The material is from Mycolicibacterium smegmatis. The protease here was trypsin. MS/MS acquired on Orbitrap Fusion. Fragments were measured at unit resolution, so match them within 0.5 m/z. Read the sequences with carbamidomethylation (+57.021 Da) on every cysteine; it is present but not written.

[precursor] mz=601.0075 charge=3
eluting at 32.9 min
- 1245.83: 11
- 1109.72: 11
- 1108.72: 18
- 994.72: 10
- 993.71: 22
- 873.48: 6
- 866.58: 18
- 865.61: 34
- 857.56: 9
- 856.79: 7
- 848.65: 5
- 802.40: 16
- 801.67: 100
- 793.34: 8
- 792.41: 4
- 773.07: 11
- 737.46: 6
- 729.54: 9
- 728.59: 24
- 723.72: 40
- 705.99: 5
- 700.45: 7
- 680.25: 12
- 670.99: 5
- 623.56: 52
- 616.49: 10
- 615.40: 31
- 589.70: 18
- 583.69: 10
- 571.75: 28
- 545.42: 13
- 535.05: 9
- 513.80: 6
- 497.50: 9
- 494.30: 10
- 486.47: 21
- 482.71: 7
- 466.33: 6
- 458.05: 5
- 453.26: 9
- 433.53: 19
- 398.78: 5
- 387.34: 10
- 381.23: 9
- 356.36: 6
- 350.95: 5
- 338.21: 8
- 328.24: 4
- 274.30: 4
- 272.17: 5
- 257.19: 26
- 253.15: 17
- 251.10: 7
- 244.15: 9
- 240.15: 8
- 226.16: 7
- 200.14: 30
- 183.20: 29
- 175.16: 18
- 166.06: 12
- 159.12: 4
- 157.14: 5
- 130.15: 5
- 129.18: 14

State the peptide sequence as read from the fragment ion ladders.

A neutral mass of 1800.001 Da follows from the precursor at m/z 601.0075 with charge 3+.

The y ions, taken from the C-terminus, build up from water plus a proton (19.018):
y1 175.16: +156.14 = R
y2 274.30: +99.14 = V
y3 387.34: +113.04 = L/I
y4 486.47: +99.13 = V
y5 615.40: +128.93 = E
y6 728.59: +113.19 = L/I
y7 865.61: +137.02 = H
y8 993.71: +128.10 = K/Q
y9 1108.72: +115.01 = D
y10 1245.83: +137.11 = H
Final y -> MH+: 555.18 = a gap that this step does not resolve

b ladder, read from the N-terminal end, beginning with a proton (1.007):
b2 200.14: +199.13 = perhaps A + K/Q (order unknown)
b3 257.19: +57.05 = G
b4 356.36: +99.17 = V

From b 356.36, y 1245.83 and the neutral mass: 199.83 = perhaps A + E, or L/I + S, or T + V (order unknown)

Reading, N- to C-terminus: <gap 199.13>GV<gap 199.83>HD(K/Q)HLEVLVR (unresolved stretches are given as masses). L stands for leucine or isoleucine, which have the same mass.

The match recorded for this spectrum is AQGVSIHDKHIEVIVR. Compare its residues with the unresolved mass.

The gap of 199.13 is AQ, calculated 199.096.
The gap of 199.83 is SI, calculated 200.116.
Peptide mass: 1800.001 Da (calculated).

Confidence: confident, 99%
Explained peaks: 175.16 = y1 +R; 274.30 = y2 +V; 387.34 = y3 +I; 486.47 = y4 +V; 615.40 = y5 +E; 728.59 = y6 +I; 865.61 = y7 +H; 993.71 = y8 +K; 497.50 = y8++; 1108.72 = y9 +D; 1245.83 = y10 +H; 623.56 = y10++; 680.25 = y11++ +I; 723.72 = y12++ +S; 482.71 = y12+++; 773.07 = y13++ +V; 801.67 = y14++ +G; 535.05 = y14+++; 200.14 = b2 +AQ; 257.19 = b3 +G; 356.36 = b4 +V; 157.14 = y1-H2O; 848.65 = y7-NH3; 670.99 = y11-H2O++; 183.20 = b2-NH3; 240.15 = b3-NH3; 338.21 = b4-H2O; 328.24 = a4; 616.49 = y5 13C; 729.54 = y6 13C; 866.58 = y7 13C; 994.72 = y8 13C; 1109.72 = y9 13C